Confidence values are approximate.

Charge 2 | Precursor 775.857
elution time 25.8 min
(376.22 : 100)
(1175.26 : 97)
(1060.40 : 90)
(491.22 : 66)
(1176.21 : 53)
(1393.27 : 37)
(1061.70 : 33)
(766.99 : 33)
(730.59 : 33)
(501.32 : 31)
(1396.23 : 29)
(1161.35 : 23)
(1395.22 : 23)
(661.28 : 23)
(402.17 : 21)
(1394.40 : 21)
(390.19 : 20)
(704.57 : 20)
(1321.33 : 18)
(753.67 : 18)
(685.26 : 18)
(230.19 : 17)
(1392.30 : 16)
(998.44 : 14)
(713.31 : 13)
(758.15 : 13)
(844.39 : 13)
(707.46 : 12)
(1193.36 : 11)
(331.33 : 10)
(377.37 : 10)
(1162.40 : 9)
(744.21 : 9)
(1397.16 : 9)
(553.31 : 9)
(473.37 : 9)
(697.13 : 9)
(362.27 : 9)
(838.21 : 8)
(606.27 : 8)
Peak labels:
mz,ion
376.22,y1 +K(tmt)
491.22,y2 +D
606.27,y3 +D
707.46,y4 +T
998.44,y6 +C(cam)M
1161.35,y7 +Y
390.19,b1 +(tmt)-C(cam)
553.31,b2 +Y
713.31,b3 +C(cam)
844.39,b4 +M
1060.40,b6 +TD
1175.26,b7 +D
362.27,a1
685.26,a3
766.99,p-H2O 2+
377.37,y1 13C
1162.40,y7 13C
1176.21,b7 13C
Call: (tmt)-C(cam)YC(cam)MTDDK(tmt) (0.99)
Mods: a TMT 6/10/11-plex tag on the N-terminus, carbamidomethylation on C1, carbamidomethylation on C3 and a TMT 6/10/11-plex tag on K8 | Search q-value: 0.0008 | Observed mass: 1549.699 Da | Order not shown by the fragments: none

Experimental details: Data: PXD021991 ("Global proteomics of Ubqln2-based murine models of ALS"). The study's record names Homo sapiens and Mus musculus. Sample conditions: material: hippocampus; tmt channels: Ubqln2 knockout and wild type littermates mixed; method: TMT10-plex SPS-MS3, Orbitrap Fusion; fraction: 2. Protease: trypsin. For these spectra the fragmentation method was CID. Fragments were measured at unit resolution, so match them within 0.5 m/z.